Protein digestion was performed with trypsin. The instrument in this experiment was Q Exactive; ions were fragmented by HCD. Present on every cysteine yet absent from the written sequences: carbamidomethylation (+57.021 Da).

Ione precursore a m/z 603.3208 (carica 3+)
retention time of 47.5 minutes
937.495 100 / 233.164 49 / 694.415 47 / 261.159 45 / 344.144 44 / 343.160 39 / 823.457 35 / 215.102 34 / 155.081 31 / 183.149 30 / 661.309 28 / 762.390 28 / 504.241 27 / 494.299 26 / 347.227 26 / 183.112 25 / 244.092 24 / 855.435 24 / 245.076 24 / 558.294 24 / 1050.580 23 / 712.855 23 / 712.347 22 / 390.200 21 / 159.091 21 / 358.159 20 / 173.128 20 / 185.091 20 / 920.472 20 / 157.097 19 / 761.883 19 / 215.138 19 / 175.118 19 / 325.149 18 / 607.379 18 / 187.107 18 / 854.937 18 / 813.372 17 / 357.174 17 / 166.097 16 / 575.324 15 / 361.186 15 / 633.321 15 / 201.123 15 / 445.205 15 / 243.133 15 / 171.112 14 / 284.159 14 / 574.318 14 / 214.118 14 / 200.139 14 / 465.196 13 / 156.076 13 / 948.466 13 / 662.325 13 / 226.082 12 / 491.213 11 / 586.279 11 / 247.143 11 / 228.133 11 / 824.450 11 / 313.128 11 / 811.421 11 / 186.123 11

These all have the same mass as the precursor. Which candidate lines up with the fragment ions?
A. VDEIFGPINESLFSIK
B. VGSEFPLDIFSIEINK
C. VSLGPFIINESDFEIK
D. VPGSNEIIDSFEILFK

(A)

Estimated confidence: very strong, 99%
Ions assigned: 347.23 = y3 +SIK; 494.30 = y4 +F; 607.38 = y5 +L; 694.42 = y6 +S; 823.46 = y7 +E; 937.50 = y8 +N; 1050.58 = y9 +I; 574.32 = y10^2 +P; 854.94 = y15^2; 215.10 = b2 +VD; 344.14 = b3 +E; 661.31 = b6 +IFG; 920.47 = y8-NH3; 586.28 = b5-H2O; 187.11 = a2; 633.32 = a6; 357.17 = int(INE); 358.16 = int(DEI); 390.20 = int(EIF); 855.44 = y15^2+i